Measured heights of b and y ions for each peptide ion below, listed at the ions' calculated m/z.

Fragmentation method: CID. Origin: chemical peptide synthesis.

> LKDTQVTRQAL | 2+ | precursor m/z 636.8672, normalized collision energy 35
242.1863 7 b2+
331.1976 1 y3+
357.2133 9 b3+
408.2403 7 y7++
458.2609 3 b4+
471.7720 2 b8++
487.2987 11 y4+
516.2776 2 y9++
535.8013 15 b9++
571.3198 100 b10++
580.3251 43 y10++
586.3195 8 b5+
588.3464 23 y5+
685.3879 10 b6+
687.4148 20 y6+
786.4356 6 b7+
815.4734 12 y7+
916.5211 22 y8+
942.5367 9 b8+
1031.5480 51 y9+
1070.5953 1 b9+

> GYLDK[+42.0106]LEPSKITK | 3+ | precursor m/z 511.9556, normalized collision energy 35
221.0921 7 b2+
334.1761 2 b3+
337.2158 2 y6++
401.7371 2 y7++
458.2791 2 y8++
543.3319 3 y9++
600.8453 30 y10++
657.3874 100 y11++
673.4243 2 y6+
732.3926 1 b6+

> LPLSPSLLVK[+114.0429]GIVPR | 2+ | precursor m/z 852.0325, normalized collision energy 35
272.1717 23 y2+
324.2282 3 b3+
371.2401 31 y3+
411.2602 22 b4+
441.7796 2 y7++
484.3242 7 y4+
498.3217 5 y8++
508.3130 3 b5+
541.3456 62 y5+
554.8637 2 y9++
581.8633 2 b10++
595.3450 5 b6+
598.3797 2 y10++
646.9061 27 y11++
666.9161 1 b12++
690.4221 34 y12++
708.4291 13 b7+
716.4503 6 b13++
746.9641 7 y13++
764.9767 3 b14++
783.4835 47 y6+
795.4905 68 y14++
821.5131 15 b8+
882.5519 38 y7+
920.5815 11 b9+
995.6360 36 y8+
1108.7201 15 y9+
1162.7194 24 b10+
1195.7521 8 y10+
1219.7408 4 b11+
1292.8049 100 y11+
1332.8250 20 b12+
1379.8369 19 y12+
1431.8933 27 b13+
1492.9210 8 y13+
1528.9462 1 b14+

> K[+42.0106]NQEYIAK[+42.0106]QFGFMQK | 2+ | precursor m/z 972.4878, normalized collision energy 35
285.1557 2 b2+
406.2119 16 y3+
413.2143 7 b3+
445.2243 1 b7++
528.2708 1 y8++
542.2569 11 b4+
553.2803 16 y4+
594.3064 2 b9++
610.3018 44 y5+
696.3513 2 b11++
701.8630 1 y11++
705.3203 18 b5+
757.3702 54 y6+
766.3843 3 y12++
769.8856 2 b12++
818.4043 30 b6+
830.4136 10 y13++
885.4287 62 y7+
887.4351 7 y14++
889.4414 22 b7+
899.4351 3 b14++
1055.5343 54 y8+
1059.5470 39 b8+
1126.5714 100 y9+
1187.6055 29 b9+
1239.6554 42 y10+
1334.6740 31 b10+
1391.6954 14 b11+
1402.7188 33 y11+
1531.7614 16 y12+
1538.7638 17 b12+
1659.8199 6 y13+
1669.8043 10 b13+
1797.8629 9 b14+

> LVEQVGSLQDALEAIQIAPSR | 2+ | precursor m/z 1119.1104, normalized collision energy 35
342.2024 2 b3+
359.2037 29 y3+
430.2408 70 y4+
470.2609 3 b4+
543.3250 17 y5+
569.3293 7 b5+
626.3508 2 b6+
671.3835 100 y6+
713.3828 3 b7+
784.4676 31 y7+
826.4669 10 b8+
855.5047 46 y8+
884.4836 1 y17++
948.5129 7 y18++
954.5255 9 b9+
984.5472 46 y9+
1013.0342 7 y19++
1069.5524 9 b10+
1097.6313 21 y10+
1140.5895 7 b11+
1168.6685 19 y11+
1253.6736 17 b12+
1283.6954 34 y12+
1382.7162 19 b13+
1411.7540 43 y13+
1453.7533 18 b14+
1524.8380 13 y14+
1566.8374 53 b15+
1611.8701 11 y15+
1668.8915 39 y16+
1694.8960 14 b16+
1767.9600 8 y17+
1807.9800 62 b17+
1879.0171 41 b18+

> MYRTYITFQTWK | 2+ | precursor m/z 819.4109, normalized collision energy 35
333.1921 10 y2+
414.7073 1 b6++
434.2398 35 y3+
451.2122 10 b3+
552.2599 3 b4+
562.2984 6 y4+
653.3184 7 b10++
672.3589 9 y10++
709.3668 9 y5+
715.3232 12 b5+
746.3581 1 b11++
753.8906 2 y11++
810.4145 100 y6+
828.4073 23 b6+
923.4985 6 y7+
929.4550 13 b7+
1076.5233 22 b8+
1086.5619 6 y8+
1187.6095 8 y9+
1204.5819 31 b9+
1305.6296 36 b10+
1491.7090 18 b11+

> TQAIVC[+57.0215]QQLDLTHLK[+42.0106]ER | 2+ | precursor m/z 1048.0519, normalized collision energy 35
301.1506 3 b3+
304.1616 3 y2+
414.2347 6 b4+
474.2671 36 y3+
513.3031 8 b5+
587.3511 34 y4+
647.8593 1 y10++
673.3338 3 b6+
711.8886 3 y11++
724.4100 79 y5+
791.9039 22 y12++
801.3923 5 b7+
811.4219 2 b14++
825.4577 77 y6+
841.4382 54 y13++
896.4747 3 b15++
897.9802 42 y14++
929.4509 15 b8+
933.4987 64 y15++
938.5418 100 y7+
960.9960 2 b16++
997.5280 3 y16++
1053.5687 23 y8+
1157.5619 27 b10+
1166.6528 67 y9+
1270.6460 11 b11+
1294.7114 37 y10+
1371.6937 9 b12+
1422.7699 30 y11+
1508.7526 19 b13+
1582.8007 90 y12+
1621.8367 38 b14+
1681.8690 38 y13+
1791.9421 15 b15+
1794.9531 3 y14+
1865.9902 6 y15+
1920.9847 16 b16+

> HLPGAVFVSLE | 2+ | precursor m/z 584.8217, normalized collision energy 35
261.1445 17 y2+
288.1686 3 b6++
348.1765 37 y3+
361.7029 3 b7++
447.2449 23 y4+
454.7531 27 b9++
476.2616 13 b5+
511.2951 33 b10++
575.3300 73 b6+
594.3134 23 y5+
693.3818 7 y6+
722.3984 27 b7+
821.4669 100 b8+
908.4988 37 b9+
918.4931 7 y9+
1021.5829 23 b10+

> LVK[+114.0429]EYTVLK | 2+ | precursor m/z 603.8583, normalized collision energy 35
213.1598 7 b2+
260.1969 15 y2+
292.6738 2 b4++
312.1918 2 y5++
359.2653 10 y3+
374.2054 4 b5++
376.7131 3 y6++
424.7292 6 b6++
455.2976 31 b3+
460.3130 19 y4+
474.2635 7 b7++
497.7820 100 y7++
530.8055 20 b8++
547.3162 91 y8++
584.3402 18 b4+
623.3763 23 y5+
747.4036 16 b5+
752.4189 47 y6+
848.4512 19 b6+
947.5197 23 b7+
994.5568 40 y7+
1060.6038 27 b8+
1093.6252 1 y8+

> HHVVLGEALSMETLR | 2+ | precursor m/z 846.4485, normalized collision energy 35
275.1251 19 b2+
288.2030 1 y2+
374.1935 9 b3+
389.2507 4 y3+
473.2619 12 b4+
518.2933 5 y4+
586.3460 29 b5+
587.8055 4 b11++
643.3674 7 b6+
649.3338 7 y5+
659.8554 2 y12++
736.3658 22 y6+
759.3927 4 b14++
772.4100 16 b7+
777.9191 81 y14++
849.4499 1 y7+
920.4870 21 y8+
956.5312 18 b9+
1043.5632 5 b10+
1049.5295 13 y9+
1106.5510 78 y10+
1174.6038 3 b11+
1219.6351 50 y11+
1303.6464 5 b12+
1318.7035 78 y12+
1417.7720 100 y13+
1517.7781 4 b14+
1554.8308 4 y14+

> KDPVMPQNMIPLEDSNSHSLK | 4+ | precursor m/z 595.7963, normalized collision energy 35
334.6754 2 b6++
398.7047 10 b7++
409.5386 12 y11+++
440.2504 12 b4+
444.2145 2 y8++
447.2332 5 y12+++
455.7262 7 b8++
490.9134 7 y13+++
521.2465 24 b9++
528.9277 10 y14+++
565.2778 5 y10++
571.3198 52 y5+
577.7885 48 b10++
613.8042 100 y11++
647.6450 10 y17+++
668.3436 5 b6+
670.3463 40 y12++
678.6522 33 b18+++
680.6678 5 y18+++
685.3628 5 y6+
707.6628 12 b19+++
713.0187 7 y19+++
735.8665 14 y13++
751.3610 5 y20+++
772.3948 5 y7+
792.8879 64 y14++
796.4022 5 b7+
848.4077 2 b15++
856.9172 10 y15++
905.4291 14 b16++

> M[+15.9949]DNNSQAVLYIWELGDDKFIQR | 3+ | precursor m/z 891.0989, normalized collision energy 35
263.0696 5 b2+
282.1686 2 y4++
303.1775 2 y2+
377.1125 8 b3+
416.2616 9 y3+
491.1555 6 b4+
546.2958 6 y9++
563.3300 9 y4+
578.1875 6 b5+
610.8171 6 y10++
691.4250 14 y5+
703.8568 6 y11++
706.2461 6 b6+
760.3988 29 y12++
777.2832 6 b7+
806.4519 26 y6+
841.9305 37 y13++
876.3516 8 b8+
898.4725 19 y14++
921.4789 2 y7+
948.0067 48 y15++
978.5003 16 y8+
983.5253 94 y16++
989.4357 5 b9+
1047.5546 43 y17++
1091.5844 100 y9+
1128.5176 5 b19++
1148.0920 66 y19++
1152.4990 7 b10+
1185.0596 3 b20++
1205.1135 55 y20++
1220.6270 7 y10+
1262.6270 12 y21++
1265.5830 2 b11+
1406.7063 5 y11+
1451.6624 3 b12+
1519.7904 4 y12+
1682.8536 2 y13+
1795.9377 1 y14+

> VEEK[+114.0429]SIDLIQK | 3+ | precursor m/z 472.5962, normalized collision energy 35
147.1128 3 y1+
194.6314 1 y3++
229.1183 23 b2+
251.1734 5 y4++
275.1714 5 y2+
300.6530 5 b4++
308.6869 6 y5++
344.1690 5 b5++
358.1609 10 b3+
365.2289 8 y6++
388.2554 37 y3+
400.7111 31 b6++
408.7449 3 y7++
458.2245 21 b7++
501.3395 31 y4+
514.7666 12 b8++
529.8138 4 y8++
571.3086 5 b9++
594.3351 31 y9++
600.2988 20 b4+
616.3665 100 y5+
635.3379 4 b10++
658.8564 10 y10++
687.3308 9 b5+
729.4505 6 y6+
800.4149 8 b6+
816.4825 3 y7+
915.4418 4 b7+
1028.5259 1 b8+

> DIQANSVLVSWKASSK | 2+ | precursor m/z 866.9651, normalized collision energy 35
321.1768 6 y3+
357.1768 10 b3+
392.2140 15 y4+
428.2140 9 b4+
503.2900 2 y9++
520.3090 15 y5+
542.2569 5 b5+
596.3402 9 y11++
629.2889 11 b6+
653.3617 7 y12++
671.3617 2 b12++
688.8802 13 y13++
706.3882 23 y6+
728.3574 9 b7+
750.3963 2 b14++
752.9095 44 y14++
793.4203 100 y7+
809.4516 37 y15++
841.4414 17 b8+
892.4887 46 y8+
940.5098 13 b9+
1005.5728 74 y9+
1027.5419 5 b10+
1104.6411 32 y10+
1191.6732 33 y11+
1213.6212 3 b11+
1305.7162 37 y12+
1341.7162 1 b12+
1376.7533 25 y13+
1412.7533 11 b13+
1499.7853 7 b14+
1504.8118 3 y14+
1586.8173 3 b15+